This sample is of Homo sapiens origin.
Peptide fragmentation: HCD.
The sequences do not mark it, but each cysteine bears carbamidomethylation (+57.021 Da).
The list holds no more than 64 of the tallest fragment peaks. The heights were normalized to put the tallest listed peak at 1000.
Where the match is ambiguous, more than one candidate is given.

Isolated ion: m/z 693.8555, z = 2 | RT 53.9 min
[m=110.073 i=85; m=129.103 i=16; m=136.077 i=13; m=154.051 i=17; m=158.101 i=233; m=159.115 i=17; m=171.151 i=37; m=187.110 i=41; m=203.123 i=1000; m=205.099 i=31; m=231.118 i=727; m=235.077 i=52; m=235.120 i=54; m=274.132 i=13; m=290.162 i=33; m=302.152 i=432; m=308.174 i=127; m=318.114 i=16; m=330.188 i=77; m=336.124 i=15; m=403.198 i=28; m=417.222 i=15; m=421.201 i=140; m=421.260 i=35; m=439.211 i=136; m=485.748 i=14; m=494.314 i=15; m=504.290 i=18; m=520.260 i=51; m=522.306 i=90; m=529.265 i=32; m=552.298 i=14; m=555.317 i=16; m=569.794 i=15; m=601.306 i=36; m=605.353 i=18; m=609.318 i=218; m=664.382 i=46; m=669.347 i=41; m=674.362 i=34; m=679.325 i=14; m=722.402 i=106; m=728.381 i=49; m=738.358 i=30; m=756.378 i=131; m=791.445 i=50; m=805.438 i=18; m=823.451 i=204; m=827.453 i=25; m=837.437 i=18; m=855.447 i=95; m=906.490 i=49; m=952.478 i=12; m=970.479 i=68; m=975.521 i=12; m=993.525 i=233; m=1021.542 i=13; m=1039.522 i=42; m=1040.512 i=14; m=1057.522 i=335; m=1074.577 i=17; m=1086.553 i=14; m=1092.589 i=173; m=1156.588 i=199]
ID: MVVSM[Oxidation]TLGLHPW (confident)
Chemical formula: C63H99N15O16S2; Calculated mass: 1385.6836 Da; Bond coverage: 10 of 11; Protein's organism: Homo sapiens; Measured neutral mass: 1385.696 Da; Residues whose order the peaks leave open: M1-V2
Labelled peaks: 110.073 = immonium H | 159.115 = VS-CO internal | 187.110 = VS internal | 203.123 = a2 | 205.099 = y1 | 231.118 = b2 | 235.077 = SM[Oxidation] internal | 235.120 = HP internal | 302.152 = y2 | 308.174 = GLH internal | 318.114 = SM[Oxidation]T-H2O internal | 330.188 = b3 | 336.124 = SM[Oxidation]T internal | 417.222 = b4 | 421.201 = y3-H2O | 421.260 = LGLH internal | 439.211 = y3 | 485.748 = y8++ | 520.260 = y9-H2O++ | 529.265 = y9++ | 552.298 = y4 | 569.794 = y10-H2O++ | 601.306 = b6-CH4SO | 609.318 = y5 | 722.402 = y6 | 805.438 = y7-H2O | 823.451 = y7 | 906.490 = y8-CH4SO | 952.478 = y8-H2O | 970.479 = y8 | 993.525 = y9-CH4SO | 1057.522 = y9 | 1092.589 = y10-CH4SO | 1156.588 = y10